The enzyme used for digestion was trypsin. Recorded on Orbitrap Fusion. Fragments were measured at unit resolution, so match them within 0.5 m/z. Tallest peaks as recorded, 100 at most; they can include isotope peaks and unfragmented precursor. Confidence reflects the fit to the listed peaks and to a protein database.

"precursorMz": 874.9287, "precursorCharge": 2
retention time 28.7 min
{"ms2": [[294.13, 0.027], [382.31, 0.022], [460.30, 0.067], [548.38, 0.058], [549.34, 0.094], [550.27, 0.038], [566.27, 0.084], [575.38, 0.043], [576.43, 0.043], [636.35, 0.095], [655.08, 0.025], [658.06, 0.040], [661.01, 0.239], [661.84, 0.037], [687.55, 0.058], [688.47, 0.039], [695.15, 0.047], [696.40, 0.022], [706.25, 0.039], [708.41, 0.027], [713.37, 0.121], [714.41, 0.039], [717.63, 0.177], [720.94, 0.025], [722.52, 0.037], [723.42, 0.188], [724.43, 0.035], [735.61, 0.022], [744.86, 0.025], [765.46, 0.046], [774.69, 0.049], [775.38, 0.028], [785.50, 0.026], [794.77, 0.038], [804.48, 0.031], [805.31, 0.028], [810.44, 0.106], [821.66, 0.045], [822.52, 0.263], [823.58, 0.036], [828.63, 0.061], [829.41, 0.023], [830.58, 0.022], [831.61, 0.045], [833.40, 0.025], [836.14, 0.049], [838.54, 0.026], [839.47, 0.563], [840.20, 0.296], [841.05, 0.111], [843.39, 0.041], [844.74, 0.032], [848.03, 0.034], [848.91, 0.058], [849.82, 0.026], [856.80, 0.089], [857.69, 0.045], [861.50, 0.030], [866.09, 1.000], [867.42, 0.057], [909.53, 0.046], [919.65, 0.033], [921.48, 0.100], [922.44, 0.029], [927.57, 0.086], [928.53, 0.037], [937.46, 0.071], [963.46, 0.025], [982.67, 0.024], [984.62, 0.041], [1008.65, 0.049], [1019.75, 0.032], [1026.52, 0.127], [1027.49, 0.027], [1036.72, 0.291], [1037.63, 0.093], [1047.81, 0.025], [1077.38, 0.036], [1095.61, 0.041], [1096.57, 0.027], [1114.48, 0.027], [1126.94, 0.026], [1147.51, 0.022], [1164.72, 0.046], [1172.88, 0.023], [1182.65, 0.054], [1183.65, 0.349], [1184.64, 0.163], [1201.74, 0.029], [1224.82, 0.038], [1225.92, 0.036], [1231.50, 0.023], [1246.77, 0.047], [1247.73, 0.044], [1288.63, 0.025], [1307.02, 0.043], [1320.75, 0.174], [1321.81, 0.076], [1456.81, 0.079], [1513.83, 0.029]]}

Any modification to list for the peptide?
The answer is no.

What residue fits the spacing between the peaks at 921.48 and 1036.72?
They sit 115.24 apart, and that matches aspartate (D) (residue mass 115.03).

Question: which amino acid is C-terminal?
It is lysine (K).

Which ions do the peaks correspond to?
549.34 (y5), 636.35 (y6), 723.42 (y7), 822.52 (y8), 921.48 (y9), 1036.72 (y10), 1183.65 (y11), 1320.75 (y12), 661.01 (y12++), 717.63 (y13++), 566.27 (b5), 713.37 (b6), 927.57 (b8), 1026.52 (b9), 804.48 (y8-H2O), 548.38 (b5-H2O), 909.53 (b8-H2O), 1095.61 (b10-H2O), 1182.65 (b11-H2O), 1513.83 (b14-H2O), 810.44 (b7-H2O or y15++), 866.09 (parent-H2O++), 550.27 (y5 isotope), 714.41 (b6 isotope), 724.43 (y7 isotope), 823.58 (y8 isotope), 922.44 (y9 isotope), 928.53 (b8 isotope), 1027.49 (b9 isotope), 1037.63 (y10 isotope), 1096.57 (b10-H2O isotope), 1184.64 (y11 isotope), 1321.81 (y12 isotope)

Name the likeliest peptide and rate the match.
EADIHFDVVSSPSFAK - 99%